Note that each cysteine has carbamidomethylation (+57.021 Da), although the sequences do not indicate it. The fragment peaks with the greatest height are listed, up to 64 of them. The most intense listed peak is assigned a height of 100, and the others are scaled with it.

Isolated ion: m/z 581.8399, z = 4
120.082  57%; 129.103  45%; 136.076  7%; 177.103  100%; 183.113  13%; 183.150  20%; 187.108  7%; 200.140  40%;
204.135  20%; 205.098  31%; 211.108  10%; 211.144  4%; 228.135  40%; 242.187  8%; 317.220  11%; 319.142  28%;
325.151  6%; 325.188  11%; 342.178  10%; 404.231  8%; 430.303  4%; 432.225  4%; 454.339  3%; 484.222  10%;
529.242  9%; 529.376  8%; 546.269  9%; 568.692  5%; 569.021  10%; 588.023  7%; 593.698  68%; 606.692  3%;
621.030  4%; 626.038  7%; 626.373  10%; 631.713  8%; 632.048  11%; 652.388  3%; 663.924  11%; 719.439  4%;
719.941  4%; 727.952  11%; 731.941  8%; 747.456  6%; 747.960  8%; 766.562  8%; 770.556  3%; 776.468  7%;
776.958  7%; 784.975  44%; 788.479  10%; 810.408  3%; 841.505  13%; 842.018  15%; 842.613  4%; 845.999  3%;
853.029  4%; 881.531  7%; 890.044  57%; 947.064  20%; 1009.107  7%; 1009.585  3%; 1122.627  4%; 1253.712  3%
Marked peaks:
immonium F	120.082
a2	177.103
internal PL-CO	183.150
y2-NH3	187.108
internal KA	200.140
y2	204.135
b2	205.098
internal PL	211.144
internal NL	228.135
internal LK	242.187
y3	317.220
b3	319.142
internal LNP	325.188
internal NLN	342.178
a4	404.231
y4	430.303
b4	432.225
internal LKVI	454.339
b5-NH3	529.242
y5	529.376
b5	546.269
y16³⁺	593.698
y17³⁺	631.713
y17³⁺+i	632.048
y12²⁺	663.924
y13-NH3²⁺	719.439
y13-NH3²⁺+i	719.941
y13²⁺	727.952
y7	770.556
y14-NH3²⁺	776.468
y14²⁺	784.975
y16-NH3²⁺	881.531
y16²⁺	890.044
y17²⁺	947.064
Proposed peptides:
1) GFNLNPLNQDELKALKVILKG (0.99)
Modifications: none; Calculated mass: 2323.3264 Da; Intensity explained: 74%; Bond coverage: 12 of 20; Source protein: p53 and DNA damage-regulated protein 1 (PDRG1, Q9NUG6); Position in protein: 113-133; Neutral mass: 2323.330 Da; Residues whose order the peaks leave open: G1-F2, P6-L7, D10-A14, L15-K16, K20-G21

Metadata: Sample: Homo sapiens. Which fragmentation method? HCD.